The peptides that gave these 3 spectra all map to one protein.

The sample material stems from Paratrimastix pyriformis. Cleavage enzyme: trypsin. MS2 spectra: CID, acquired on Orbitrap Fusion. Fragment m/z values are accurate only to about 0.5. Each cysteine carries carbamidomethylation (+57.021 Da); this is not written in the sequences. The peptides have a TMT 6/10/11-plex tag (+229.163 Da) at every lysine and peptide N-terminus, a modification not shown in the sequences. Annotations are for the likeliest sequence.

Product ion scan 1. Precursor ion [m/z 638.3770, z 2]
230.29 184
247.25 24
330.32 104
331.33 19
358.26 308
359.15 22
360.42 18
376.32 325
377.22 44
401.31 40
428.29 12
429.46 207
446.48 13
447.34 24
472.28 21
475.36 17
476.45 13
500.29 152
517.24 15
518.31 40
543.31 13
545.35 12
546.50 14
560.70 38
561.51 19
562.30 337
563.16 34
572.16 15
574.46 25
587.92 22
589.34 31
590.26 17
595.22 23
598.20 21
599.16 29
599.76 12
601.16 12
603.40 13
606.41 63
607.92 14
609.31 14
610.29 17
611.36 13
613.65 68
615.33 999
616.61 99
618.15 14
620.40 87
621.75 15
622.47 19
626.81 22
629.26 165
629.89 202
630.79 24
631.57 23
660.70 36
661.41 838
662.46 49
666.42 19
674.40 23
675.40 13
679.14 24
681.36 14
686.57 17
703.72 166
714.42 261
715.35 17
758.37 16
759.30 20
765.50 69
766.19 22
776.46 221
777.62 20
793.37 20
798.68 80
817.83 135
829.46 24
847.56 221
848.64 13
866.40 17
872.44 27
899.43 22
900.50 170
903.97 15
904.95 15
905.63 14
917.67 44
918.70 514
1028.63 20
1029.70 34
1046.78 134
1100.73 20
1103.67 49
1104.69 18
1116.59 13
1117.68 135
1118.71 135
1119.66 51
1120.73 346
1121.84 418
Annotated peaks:
376.32 y1 +K
562.30 y2 +W
661.41 y3 +V
776.46 y4 +D
847.56 y5 +A
918.70 y6 +A
358.26 b1 +Q
429.46 b2 +A
500.29 b3 +A
615.33 b4 +D
714.42 b5 +V
900.50 b6 +W
829.46 y5-H2O
330.32 a1
401.31 a2
472.28 a3
629.26 precursor-H2O++
359.15 b1 13C
377.22 y1 13C
563.16 y2 13C
662.46 y3 13C
715.35 b5 13C
777.62 y4 13C
848.64 y5 13C
Putative peptide: QAADVWK
Assignment confidence: confident

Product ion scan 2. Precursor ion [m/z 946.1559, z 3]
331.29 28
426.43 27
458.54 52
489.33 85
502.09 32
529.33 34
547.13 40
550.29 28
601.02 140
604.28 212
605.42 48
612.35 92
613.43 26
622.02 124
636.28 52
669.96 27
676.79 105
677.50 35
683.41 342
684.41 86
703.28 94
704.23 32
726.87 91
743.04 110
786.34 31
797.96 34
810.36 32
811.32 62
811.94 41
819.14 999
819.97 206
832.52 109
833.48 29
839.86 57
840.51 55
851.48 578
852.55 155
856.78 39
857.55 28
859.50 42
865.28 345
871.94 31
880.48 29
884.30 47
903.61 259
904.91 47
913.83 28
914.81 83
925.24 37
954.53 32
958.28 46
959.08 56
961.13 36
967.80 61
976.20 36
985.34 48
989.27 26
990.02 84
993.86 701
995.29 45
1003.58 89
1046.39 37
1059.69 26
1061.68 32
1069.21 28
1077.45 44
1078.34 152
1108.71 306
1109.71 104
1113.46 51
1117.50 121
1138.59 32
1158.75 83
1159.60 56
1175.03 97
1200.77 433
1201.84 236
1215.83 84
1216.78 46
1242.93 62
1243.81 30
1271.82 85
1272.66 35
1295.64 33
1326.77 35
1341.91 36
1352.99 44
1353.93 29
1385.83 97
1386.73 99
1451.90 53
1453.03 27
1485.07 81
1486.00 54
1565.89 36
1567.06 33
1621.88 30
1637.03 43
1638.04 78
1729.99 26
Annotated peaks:
604.28 y5
703.28 y6 +V
832.52 y7 +E
903.61 y8 +A
1200.77 y11 +PTV
601.02 y11++
1271.82 y12 +A
636.28 y12++
1385.83 y13 +N
743.04 y14++ +V
865.28 y16++ +PF
993.86 y18++ +PC
331.29 b1 +T
612.35 b4 +PAL
683.41 b5 +A
851.48 b7 +PA
1108.71 b9 +PC
1451.90 b12 +PFV
726.87 b12++
1565.89 b13 +N
1637.03 b14 +A
819.14 b14++
967.80 b17++ +PTV
1117.50 b20++ +AEV
529.33 y4-H2O
605.42 y5 13C
613.43 b4 13C
684.41 b5 13C
704.23 y6 13C
852.55 b7 13C
1109.71 b9 13C
1201.84 y11 13C
1272.66 y12 13C
1386.73 y13 13C
1453.03 b12 13C
1567.06 b13 13C
Putative peptide: TPALAPAPCPFVNAPTVAEVGEENR
Assignment confidence: confident

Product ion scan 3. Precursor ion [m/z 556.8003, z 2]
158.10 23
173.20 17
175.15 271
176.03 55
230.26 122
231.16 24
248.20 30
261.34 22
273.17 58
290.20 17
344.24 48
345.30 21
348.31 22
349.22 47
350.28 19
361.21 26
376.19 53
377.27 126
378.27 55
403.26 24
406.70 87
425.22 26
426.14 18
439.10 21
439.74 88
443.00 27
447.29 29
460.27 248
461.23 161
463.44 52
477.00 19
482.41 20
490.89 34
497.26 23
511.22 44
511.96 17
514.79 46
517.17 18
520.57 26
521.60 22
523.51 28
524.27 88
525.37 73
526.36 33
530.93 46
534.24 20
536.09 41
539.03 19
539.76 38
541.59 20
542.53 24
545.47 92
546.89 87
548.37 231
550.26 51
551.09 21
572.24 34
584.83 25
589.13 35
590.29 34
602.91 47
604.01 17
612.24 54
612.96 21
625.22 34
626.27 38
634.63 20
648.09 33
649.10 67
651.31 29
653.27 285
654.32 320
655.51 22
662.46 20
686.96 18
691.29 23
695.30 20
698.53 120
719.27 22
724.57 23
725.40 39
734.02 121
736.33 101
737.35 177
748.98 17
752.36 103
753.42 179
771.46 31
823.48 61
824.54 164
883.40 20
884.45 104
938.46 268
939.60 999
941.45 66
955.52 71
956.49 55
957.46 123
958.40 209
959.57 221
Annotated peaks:
175.15 y1 +R
361.21 y3 +AD
460.27 y4 +V
736.33 y6 +FE
377.27 b1 +F
524.27 b2 +F
653.27 b3 +E
752.36 b4 +V
823.48 b5 +A
938.46 b6 +D
158.10 y1-NH3
572.24 y5-NH3
719.27 y6-NH3
349.22 a1
Putative peptide: FFEVADR
Assignment confidence: confident

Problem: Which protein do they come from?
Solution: Nucleolar RNA-associated family protein (PAPYR_12486, A0ABQ8U1U5).

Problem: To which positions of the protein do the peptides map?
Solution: FFEVADR (820-826), TPALAPAPCPFVNAPTVAEVGEENR (827-851), QAADVWK (1264-1270).

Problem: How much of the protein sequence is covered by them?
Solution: Covered: 39 of 1499 residues = 3%.